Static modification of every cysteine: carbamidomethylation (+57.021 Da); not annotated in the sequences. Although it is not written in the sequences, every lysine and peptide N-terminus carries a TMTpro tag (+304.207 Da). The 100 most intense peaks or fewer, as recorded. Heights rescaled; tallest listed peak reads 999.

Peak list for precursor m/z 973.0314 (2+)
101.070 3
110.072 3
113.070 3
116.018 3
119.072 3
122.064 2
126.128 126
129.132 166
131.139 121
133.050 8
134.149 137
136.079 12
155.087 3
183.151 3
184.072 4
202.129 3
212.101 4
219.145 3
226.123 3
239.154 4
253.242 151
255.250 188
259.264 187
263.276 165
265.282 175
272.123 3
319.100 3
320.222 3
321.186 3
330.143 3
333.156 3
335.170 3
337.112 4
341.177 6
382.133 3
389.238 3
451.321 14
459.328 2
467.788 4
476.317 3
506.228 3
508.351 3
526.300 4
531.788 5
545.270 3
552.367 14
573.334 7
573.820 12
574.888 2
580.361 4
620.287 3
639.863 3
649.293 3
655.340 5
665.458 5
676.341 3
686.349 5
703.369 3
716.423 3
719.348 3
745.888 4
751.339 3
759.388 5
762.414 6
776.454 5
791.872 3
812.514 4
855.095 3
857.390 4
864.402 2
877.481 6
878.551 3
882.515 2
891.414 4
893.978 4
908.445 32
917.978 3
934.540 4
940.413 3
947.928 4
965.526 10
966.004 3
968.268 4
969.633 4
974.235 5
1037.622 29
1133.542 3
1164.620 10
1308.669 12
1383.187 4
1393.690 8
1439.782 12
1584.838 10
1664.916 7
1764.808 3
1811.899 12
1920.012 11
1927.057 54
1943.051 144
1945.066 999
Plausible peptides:
- GPNGYDPQFITK | 0.90
Modifications: only the fixed ones
Precursor error: -6.1 ppm
Share of listed intensity explained: 54%
Bonds covered: 6 of 11
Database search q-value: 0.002
Residues whose order the peaks leave open: G1-N3, G4-D6, P7-Q8
Matched peaks:
- 1945.066: precursor
- 129.132: reporter ion
- 134.149: reporter ion
- 126.128: reporter ion
- 131.139: reporter ion
- 908.445: b6
- 1037.622: y6
- 552.367: y2
- 451.321: y1
- 1393.690: b10
- 573.334: b3
- 665.458: y3
- 812.514: y4
- 891.414: b6-NH3
- 1133.542: b8
- 101.070: imm Q

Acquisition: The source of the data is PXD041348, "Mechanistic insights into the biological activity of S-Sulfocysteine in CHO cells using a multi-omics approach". The sample was prepared from Cricetulus griseus. Experimental condition: run type: fraction series; strain: CHO-K1 GS; material: cells; extract: tryptic peptides, high pH reversed-phase fraction; fraction: fraction 3. The enzyme used for digestion was trypsin. Spectra were acquired on timsTOF Pro.